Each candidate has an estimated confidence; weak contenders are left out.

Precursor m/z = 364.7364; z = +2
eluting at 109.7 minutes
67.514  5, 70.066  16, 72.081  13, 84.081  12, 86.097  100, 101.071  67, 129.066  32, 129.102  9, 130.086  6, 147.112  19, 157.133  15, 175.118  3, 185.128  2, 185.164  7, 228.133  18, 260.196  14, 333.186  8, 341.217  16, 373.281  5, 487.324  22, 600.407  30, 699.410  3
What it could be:
- GALNLLK (prob. 0.99)
Modified residues: none | Monoisotopic mass: 727.4592 Da | Error: -1.3 ppm | Intensity explained: 87% | Cleavages seen: 5 of 6 | Organism: Pseudomonas putida | Observed mass: 727.458 Da
Fragment annotation: 86.10: imm L/I; 101.07: a2; 129.07: b2; 600.41: y5; 487.32: y4; 147.11: y1; 228.13: int. LN; 341.22: int. LNL; 157.13: int. AL-CO; 260.20: y2; 84.08: imm K-NH3; 129.10: y1-H2O; 130.09: y1-NH3; 373.28: y3; 185.13: int. AL

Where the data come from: This sample is of Pseudomonas putida KT2440 origin. Experimental condition: strain: PaW85 (KT2440 isogenic); material: whole cells; genotype: rluA deletion; medium: M9 glucose + casamino acids; time: mid-log phase. The protease here was trypsin. The instrument used was LTQ Orbitrap XL.